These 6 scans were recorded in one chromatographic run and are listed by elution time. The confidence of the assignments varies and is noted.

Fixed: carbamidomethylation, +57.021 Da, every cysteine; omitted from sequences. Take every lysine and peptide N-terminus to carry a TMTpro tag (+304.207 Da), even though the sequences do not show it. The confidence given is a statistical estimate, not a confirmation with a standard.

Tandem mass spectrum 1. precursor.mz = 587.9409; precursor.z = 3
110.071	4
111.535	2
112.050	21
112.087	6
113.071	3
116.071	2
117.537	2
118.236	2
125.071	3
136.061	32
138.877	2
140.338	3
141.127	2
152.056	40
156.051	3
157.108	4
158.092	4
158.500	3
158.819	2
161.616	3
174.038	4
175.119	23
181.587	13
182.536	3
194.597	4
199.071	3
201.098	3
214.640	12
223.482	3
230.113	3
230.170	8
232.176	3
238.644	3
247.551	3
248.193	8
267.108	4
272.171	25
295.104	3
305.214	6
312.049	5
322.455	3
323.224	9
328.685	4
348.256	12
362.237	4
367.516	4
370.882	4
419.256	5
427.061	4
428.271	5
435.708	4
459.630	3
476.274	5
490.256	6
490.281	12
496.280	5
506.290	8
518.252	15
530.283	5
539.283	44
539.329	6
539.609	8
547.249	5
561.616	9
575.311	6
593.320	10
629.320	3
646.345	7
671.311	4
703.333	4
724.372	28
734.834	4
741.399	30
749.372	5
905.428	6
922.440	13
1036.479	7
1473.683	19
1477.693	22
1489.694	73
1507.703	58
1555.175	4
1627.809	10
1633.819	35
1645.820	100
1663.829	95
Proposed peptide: NSSSSSS[Phospho]PSERPR
P(correct): 50%
Could also be: NSSSS[Phospho]SSPSERPR (20%); NSSS[Phospho]SSSPSERPR (15%); NSSSSS[Phospho]SPSERPR (10%)
From protein: Echinoderm microtubule-associated protein-like 3 (Eml3, Q8VC03)
Protein positions: 156-168
Protein's organism: Mus musculus
What each peak is for the first candidate:
mz,ion
175.119,y1
272.171,y2
428.271,y3
214.640,y3^2
741.399,y6
419.256,b1
506.290,b2
593.320,b3
157.108,y1-H2O
158.092,y1-NH3
724.372,y6-NH3
575.311,b3-H2O
749.372,b5-H2O
112.087,imm. R-NH3
305.214,tag ion

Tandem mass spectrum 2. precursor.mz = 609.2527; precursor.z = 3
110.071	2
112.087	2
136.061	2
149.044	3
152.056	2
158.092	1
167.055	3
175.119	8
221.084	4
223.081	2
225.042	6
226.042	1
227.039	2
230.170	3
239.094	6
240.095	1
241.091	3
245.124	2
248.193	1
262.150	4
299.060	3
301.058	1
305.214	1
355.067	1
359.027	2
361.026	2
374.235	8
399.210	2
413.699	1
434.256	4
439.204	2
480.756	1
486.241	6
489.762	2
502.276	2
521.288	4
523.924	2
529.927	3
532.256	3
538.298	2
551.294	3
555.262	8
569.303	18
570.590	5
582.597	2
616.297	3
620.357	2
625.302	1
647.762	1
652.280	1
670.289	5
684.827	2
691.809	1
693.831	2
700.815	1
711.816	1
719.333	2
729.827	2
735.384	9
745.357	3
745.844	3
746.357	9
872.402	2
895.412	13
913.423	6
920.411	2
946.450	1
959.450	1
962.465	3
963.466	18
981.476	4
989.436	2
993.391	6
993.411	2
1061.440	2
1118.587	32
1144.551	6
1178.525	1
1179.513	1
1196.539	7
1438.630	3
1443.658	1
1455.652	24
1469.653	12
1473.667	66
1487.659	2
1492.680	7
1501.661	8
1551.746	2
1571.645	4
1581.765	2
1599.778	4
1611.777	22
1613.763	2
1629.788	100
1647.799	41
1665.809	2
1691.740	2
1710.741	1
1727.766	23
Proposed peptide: ESVDS[Phospho]RDS[Phospho]SHSR
P(correct): 85%
Modifications: phosphorylation on S5 and phosphorylation on S8
Calculated monoisotopic mass: 1824.7365 Da
Precursor error: -0.1 ppm
From protein: Thyroid hormone receptor-associated protein 3 (Thrap3, Q569Z6)
Protein positions: 736-747
Protein's organism: Mus musculus
Order not fixed by the main ion series: S5-S8
What each peak is:
mz,ion
175.119,y1
262.150,y2
399.210,y3
486.241,y4
434.256,b1
521.288,b2
620.357,b3
735.384,b4
158.092,y1-NH3
245.124,y2-NH3
555.262,y5-H3PO4
670.289,y6-H3PO4
413.699,y7-H3PO4^2
993.391,y8-H3PO4
647.762,y11-H3PO4^2
480.756,b6-H3PO4^2
110.071,imm. H
112.087,imm. R-NH3
305.214,tag ion

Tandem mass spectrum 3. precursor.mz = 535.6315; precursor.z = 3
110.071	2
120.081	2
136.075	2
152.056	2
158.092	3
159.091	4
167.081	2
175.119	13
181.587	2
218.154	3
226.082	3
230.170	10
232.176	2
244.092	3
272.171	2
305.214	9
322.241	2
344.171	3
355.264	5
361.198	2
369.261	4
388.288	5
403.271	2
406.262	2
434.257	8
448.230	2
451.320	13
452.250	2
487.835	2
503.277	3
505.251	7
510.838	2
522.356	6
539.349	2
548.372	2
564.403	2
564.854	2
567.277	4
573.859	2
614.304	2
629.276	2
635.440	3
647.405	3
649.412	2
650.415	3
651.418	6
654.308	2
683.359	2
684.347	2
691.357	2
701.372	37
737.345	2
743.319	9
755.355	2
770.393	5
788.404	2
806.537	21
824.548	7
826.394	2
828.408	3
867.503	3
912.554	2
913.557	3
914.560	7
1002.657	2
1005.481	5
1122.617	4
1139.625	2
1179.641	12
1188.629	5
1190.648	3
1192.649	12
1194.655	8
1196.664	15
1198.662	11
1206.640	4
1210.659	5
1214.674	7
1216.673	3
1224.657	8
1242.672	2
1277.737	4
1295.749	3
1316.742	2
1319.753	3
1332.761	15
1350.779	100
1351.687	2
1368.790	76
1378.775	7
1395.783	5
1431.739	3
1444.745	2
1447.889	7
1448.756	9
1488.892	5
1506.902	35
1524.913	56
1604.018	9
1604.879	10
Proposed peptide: KS[Phospho]PVGSWR
P(correct): 90%
Modifications: phosphorylation on S2
Calculated monoisotopic mass: 1603.8733 Da
Precursor error: -0.4 ppm
From protein: Rho GTPase-activating protein 32 (Arhgap32, Q811P8)
Protein positions: 654-661
Protein's organism: Mus musculus
Order not fixed by the main ion series: P3-V4
What each peak is:
mz,ion
175.119,y1
361.198,y2
448.230,y3
505.251,y4
701.372,y6
369.261,b1^2
158.092,y1-NH3
344.171,y2-NH3
683.359,y6-H2O
684.347,y6-NH3
770.393,y7-H3PO4
806.537,b2-H3PO4
1002.657,b4-H3PO4
573.859,b6-H3PO4^2
1604.879,precursor
159.091,imm. W
305.214,tag ion

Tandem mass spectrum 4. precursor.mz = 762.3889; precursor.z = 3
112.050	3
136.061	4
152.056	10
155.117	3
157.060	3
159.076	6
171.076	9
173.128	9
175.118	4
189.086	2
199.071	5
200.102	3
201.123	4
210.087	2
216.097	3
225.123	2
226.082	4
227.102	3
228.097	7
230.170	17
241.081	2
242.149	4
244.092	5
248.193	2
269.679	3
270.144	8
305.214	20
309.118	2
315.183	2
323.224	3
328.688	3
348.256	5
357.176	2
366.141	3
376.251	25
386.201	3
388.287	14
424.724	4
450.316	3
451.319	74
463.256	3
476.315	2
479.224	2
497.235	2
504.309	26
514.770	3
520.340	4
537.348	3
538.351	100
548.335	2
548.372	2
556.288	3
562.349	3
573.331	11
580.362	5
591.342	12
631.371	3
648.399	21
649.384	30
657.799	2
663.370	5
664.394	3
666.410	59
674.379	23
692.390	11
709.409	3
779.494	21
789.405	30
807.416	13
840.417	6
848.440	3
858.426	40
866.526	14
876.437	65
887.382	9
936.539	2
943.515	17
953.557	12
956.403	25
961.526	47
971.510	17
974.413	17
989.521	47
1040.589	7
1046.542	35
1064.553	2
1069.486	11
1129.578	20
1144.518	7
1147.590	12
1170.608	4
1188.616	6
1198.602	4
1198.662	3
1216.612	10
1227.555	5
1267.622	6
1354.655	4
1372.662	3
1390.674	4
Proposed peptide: AQSTDS[Phospho]LGTSSSLQSK
P(correct): 75%
Could also be: AQST[Phospho]DSLGTSSSLQSK (20%)
From protein: Rab GTPase-binding effector protein 1 (Rabep1, O35551)
Protein positions: 405-420
Protein's organism: Mus musculus
What each peak is for the first candidate:
mz,ion
451.319,y1
538.351,y2
269.679,y2^2
666.410,y3
779.494,y4
866.526,y5
953.557,y6
1040.589,y7
1198.662,y9
376.251,b1
504.309,b2
591.342,b3
692.390,b4
807.416,b5
974.413,b6
1144.518,b8
520.340,y2-H2O
648.399,y3-H2O
649.384,y3-NH3
936.539,y6-NH3
573.331,b3-H2O
674.379,b4-H2O
789.405,b5-H2O
876.437,b6-H3PO4
956.403,b6-H2O
989.521,b7-H3PO4
1069.486,b7-H2O
1046.542,b8-H3PO4
1147.590,b9-H3PO4
1227.555,b9-H2O
348.256,a1
476.315,a2
664.394,a4
159.076,internal-GT
171.076,internal-ST-H2O
173.128,internal-SL-CO
189.086,internal-ST
201.123,internal-SL
216.097,internal-QS
242.149,internal-LQ
305.214,tag ion

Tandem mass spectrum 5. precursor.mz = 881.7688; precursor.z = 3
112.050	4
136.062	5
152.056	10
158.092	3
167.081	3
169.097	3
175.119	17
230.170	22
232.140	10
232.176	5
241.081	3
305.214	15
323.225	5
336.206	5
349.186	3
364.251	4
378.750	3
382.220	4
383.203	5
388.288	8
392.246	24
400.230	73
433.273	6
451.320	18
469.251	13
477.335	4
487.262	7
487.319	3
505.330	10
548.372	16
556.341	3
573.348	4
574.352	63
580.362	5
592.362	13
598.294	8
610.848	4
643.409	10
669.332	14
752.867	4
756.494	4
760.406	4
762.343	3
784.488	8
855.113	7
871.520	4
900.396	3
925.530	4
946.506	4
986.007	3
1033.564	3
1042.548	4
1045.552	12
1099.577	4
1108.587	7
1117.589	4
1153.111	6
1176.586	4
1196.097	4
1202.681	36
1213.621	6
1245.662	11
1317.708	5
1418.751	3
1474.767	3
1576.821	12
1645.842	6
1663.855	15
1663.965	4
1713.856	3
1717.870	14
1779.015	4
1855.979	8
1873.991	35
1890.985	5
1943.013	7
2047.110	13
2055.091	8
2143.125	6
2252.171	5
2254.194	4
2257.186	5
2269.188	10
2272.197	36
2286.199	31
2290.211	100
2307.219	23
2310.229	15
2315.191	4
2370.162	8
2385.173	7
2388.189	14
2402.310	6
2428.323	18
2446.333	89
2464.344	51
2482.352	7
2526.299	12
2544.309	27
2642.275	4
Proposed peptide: SLS[Phospho]PLSGTTDTKAES[Phospho]PAGR
P(correct): 99%
Modifications: phosphorylation on S3 and phosphorylation on S15
Calculated monoisotopic mass: 2642.2851 Da
Precursor error: -0.2 ppm
From protein: Apoptotic chromatin condensation inducer in the nucleus (Acin1, Q9JIX8)
Protein positions: 477-495
Protein's organism: Mus musculus
Order not fixed by the main ion series: S3-S15, P16-A17
What each peak is:
mz,ion
175.119,y1
232.140,y2
400.230,y4
392.246,b1
505.330,b2
158.092,y1-NH3
382.220,y4-H2O
383.203,y4-NH3
469.251,y5-H3PO4
598.294,y6-H3PO4
669.332,y7-H3PO4
1202.681,y9-H3PO4
1317.708,y10-H3PO4
1418.751,y11-H3PO4
760.406,y12-H3PO4^2
1576.821,y13-H3PO4
1663.855,y14-H3PO4
1873.991,y16-H3PO4
487.319,b2-H2O
574.352,b3-H3PO4
784.488,b5-H3PO4
871.520,b6-H3PO4
1245.662,b10-H3PO4
1779.015,b12-H3PO4
925.530,b13-H3PO4^2
364.251,a1
477.335,a2
305.214,tag ion

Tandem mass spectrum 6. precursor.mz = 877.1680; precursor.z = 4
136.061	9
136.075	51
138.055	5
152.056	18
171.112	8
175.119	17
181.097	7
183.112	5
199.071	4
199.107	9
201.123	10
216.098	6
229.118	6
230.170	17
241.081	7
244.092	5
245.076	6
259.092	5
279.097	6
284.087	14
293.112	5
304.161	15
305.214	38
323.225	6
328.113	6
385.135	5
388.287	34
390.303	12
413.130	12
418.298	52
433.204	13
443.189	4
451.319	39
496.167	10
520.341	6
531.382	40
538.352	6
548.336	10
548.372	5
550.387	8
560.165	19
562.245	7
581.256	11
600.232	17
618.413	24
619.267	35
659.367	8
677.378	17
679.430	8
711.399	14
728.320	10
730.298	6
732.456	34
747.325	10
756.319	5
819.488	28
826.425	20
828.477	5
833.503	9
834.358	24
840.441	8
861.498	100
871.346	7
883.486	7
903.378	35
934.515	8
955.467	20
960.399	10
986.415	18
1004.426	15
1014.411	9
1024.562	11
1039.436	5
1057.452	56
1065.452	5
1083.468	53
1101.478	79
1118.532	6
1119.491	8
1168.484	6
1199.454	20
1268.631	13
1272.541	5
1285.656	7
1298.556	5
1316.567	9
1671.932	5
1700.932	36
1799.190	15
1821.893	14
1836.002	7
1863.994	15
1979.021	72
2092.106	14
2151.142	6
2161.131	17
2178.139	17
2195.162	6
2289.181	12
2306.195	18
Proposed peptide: ILSNEYEDKYDLSQPTS[Phospho]SQGEEER
P(correct): 70%
Could also be: ILSNEYEDKYDLSQPT[Phospho]SSQGEEER (25%)
From protein: Coiled-coil domain-containing protein 80 (Ccdc80, Q8R2G6)
Protein positions: 500-523
Protein's organism: Mus musculus
What each peak is for the first candidate:
mz,ion
175.119,y1
304.161,y2
433.204,y3
562.245,y4
619.267,y5
747.325,y6
834.358,y7
1199.454,y10
600.232,y10^2
418.298,b1
531.382,b2
618.413,b3
732.456,b4
861.498,b5
1024.562,b6
1268.631,b8
1700.932,b9
1863.994,b10
1979.021,b11
2092.106,b12
730.298,y6-NH3
1004.426,y9-H3PO4
1101.478,y10-H3PO4
1316.567,y12-H3PO4
2161.131,b13-H2O
2289.181,b14-H2O
390.303,a1
833.503,a5
1836.002,a10
171.112,internal-PT-CO
181.097,internal-PT-H2O
183.112,internal-LS-H2O
199.107,internal-PT
201.123,internal-LS
216.098,internal-SQ
229.118,internal-DL
241.081,internal-EE-H2O
244.092,internal-NE
245.076,internal-ED
259.092,internal-EE
279.097,internal-YD
293.112,internal-EY
520.341,internal-DK-CO
548.336,internal-DK
659.367,internal-EDK-H2O
677.378,internal-EDK
711.399,internal-DKY
826.425,internal-DKYD
840.441,internal-YEDK
136.075,imm. Y
305.214,tag ion

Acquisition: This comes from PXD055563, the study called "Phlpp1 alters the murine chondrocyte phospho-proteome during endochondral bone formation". This sample is of Mus musculus origin. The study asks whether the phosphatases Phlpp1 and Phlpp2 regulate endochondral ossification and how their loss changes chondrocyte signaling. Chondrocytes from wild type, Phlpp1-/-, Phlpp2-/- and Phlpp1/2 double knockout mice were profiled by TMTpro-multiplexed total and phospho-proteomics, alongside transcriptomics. Experimental condition: material: chondrocytes; extract: phosphopeptide enriched (Fe-NTA); fraction: 07. The proteins underwent trypsin digestion. Source instrument: Orbitrap Fusion Lumos.